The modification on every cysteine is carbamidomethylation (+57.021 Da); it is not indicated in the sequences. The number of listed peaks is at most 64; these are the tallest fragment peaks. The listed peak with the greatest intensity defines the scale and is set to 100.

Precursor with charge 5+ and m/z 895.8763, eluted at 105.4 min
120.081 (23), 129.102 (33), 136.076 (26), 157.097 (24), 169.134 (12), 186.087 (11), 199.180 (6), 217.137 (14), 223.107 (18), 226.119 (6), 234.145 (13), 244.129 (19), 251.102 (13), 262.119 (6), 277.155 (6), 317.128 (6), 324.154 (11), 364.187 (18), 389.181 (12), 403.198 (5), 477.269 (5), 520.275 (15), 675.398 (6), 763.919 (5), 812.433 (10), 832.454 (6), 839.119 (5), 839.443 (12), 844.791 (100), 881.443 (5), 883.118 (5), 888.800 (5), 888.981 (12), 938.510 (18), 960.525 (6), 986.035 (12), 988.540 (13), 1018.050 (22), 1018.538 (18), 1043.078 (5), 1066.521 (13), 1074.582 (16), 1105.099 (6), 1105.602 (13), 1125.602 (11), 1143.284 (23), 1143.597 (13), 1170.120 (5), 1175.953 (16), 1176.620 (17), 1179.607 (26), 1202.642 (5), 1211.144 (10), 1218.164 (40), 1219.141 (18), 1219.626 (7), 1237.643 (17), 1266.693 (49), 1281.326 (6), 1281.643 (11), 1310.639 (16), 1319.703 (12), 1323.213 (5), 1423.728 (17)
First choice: GVSYLLMGQVEENRGPVLPPESFVVLHRPNQDQILTNLSK selected as M+1
How sure: 85%
Other candidates: none of these 15%
Intensity explained: 61%
From protein: Procollagen C-endopeptidase enhancer 1 (PCOLCE, Q15113)
Position in protein: 395-434
Taxon: Homo sapiens
Precursor neutral mass: 4474.345 Da (M+1 peak)
Labelled peaks:
y2 +SK 234.145
y6 675.398
y13 2+ 763.919
y14 2+ +H 832.454
y15 2+ +L 888.981
y16 2+ +V 938.510
y19 2+ +SFV 1105.099
y21 2+ +PE 1218.164
y21 3+ 812.433
y22 2+ +P 1266.693
y22 3+ 844.791
y23 2+ +L 1323.213
y31 3+ 1175.953
y33 3+ +GQ 1237.643
y34 3+ +M 1281.326
b2 +GV 157.097
b3 +S 244.129
b5 +YL 520.275
b3-H2O 226.119
b4-H2O 389.181
a2 129.102
internal-GQ 186.087
internal-SY-CO 223.107
internal-SY 251.102
internal-YL 277.155
internal-MGQ 317.128
internal-PPE 324.154
internal-SYL 364.187
internal-SYLL 477.269
F immonium 120.081
Y immonium 136.076
y19 2+ isotope 1105.602

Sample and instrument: Species of origin: Homo sapiens. Sample conditions: material: cerebrospinal fluid; method: label-free nanoLC-MS/MS, Q Exactive DDA Top12. Frag. method: HCD.